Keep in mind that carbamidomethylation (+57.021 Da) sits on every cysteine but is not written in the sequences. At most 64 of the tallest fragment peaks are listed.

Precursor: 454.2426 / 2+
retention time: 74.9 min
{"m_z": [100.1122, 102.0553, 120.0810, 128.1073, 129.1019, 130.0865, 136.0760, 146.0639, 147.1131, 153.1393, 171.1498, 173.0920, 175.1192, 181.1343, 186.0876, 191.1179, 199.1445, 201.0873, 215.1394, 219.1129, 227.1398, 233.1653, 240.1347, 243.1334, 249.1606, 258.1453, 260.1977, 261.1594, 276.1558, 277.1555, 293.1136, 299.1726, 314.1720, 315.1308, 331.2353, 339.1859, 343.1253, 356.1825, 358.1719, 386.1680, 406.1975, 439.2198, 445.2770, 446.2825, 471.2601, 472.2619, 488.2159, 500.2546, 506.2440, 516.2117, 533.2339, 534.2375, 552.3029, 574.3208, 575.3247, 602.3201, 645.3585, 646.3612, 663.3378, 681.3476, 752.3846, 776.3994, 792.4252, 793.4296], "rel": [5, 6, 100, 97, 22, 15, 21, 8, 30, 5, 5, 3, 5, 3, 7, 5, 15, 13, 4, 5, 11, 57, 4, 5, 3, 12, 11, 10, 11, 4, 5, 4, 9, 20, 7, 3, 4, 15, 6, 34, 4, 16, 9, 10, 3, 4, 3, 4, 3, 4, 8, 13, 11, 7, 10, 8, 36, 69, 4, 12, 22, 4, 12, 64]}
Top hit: (+42.01)-IAELYEK
Match confidence: 90%
Other contenders: none
Modifications: acetylation on the N-terminus
Elemental formula: C42H66N8O14
Intensity explained: 35%
Cleavages seen: 6 of 6
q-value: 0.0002
Assigned peaks:
147.1131	y1
276.1558	y2
439.2198	y3
552.3029	y4
681.3476	y5
752.3846	y6
227.1398	b2
356.1825	b3
129.1019	y1-H2O
130.0865	y1-NH3
258.1453	y2-H2O
663.3378	y5-H2O
128.1073	a1
199.1445	a2
314.1720	internal AEL
406.1975	internal ELY
102.0553	immonium E
136.0760	immonium Y

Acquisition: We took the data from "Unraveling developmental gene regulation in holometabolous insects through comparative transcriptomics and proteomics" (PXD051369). Species of origin: Bombyx mori. Experimental condition: material: whole animal; time: pupa, day 3 post-pupation; stage: pupa. Proteins were proteolysed with trypsin. Data were collected with HCD fragmentation on Orbitrap Exploris 480.